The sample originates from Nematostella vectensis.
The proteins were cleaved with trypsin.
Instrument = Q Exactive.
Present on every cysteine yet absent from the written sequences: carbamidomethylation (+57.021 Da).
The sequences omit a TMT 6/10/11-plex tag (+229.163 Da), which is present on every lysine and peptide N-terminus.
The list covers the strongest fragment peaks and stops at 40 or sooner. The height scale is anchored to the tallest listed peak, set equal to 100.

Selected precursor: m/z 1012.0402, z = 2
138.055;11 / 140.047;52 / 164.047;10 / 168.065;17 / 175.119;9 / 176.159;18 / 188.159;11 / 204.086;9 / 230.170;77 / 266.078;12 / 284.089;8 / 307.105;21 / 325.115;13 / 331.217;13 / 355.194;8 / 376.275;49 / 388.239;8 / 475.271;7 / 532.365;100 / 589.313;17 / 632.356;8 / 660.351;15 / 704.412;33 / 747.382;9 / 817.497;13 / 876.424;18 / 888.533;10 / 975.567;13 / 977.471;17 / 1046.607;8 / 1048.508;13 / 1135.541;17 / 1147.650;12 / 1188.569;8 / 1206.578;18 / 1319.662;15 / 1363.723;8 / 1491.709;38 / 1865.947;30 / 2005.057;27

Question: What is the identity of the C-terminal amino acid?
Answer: The residue is lysine (K).

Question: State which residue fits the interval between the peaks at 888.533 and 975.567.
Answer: It works out to 87.034, which fits serine (S) (residue mass 87.032).

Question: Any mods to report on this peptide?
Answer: No, none.

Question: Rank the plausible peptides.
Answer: TGSNASETASAIGDGVK, secure

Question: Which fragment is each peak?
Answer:
mz,ion
230.170,cleaved tag
331.217,b1
376.275,y1
388.239,b2
475.271,b3
532.365,y3
589.313,b4
632.356,a5
660.351,b5
704.412,y5
747.382,b6
817.497,y6
876.424,b7
888.533,y7
975.567,y8
977.471,b8
1046.607,y9
1048.508,b9
1135.541,b10
1147.650,y10
1188.569,b11-18
1206.578,b11
1319.662,b12
1363.723,y12
1491.709,b14

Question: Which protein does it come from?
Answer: RRM domain-containing protein (NEMVEDRAFT_v1g111122, A7SAN4), residues 594 to 610; the same sequence is also encoded elsewhere (other genes: 1).

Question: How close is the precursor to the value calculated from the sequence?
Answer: From the calculated m/z, 1012.0390, an error of +1.2 ppm follows.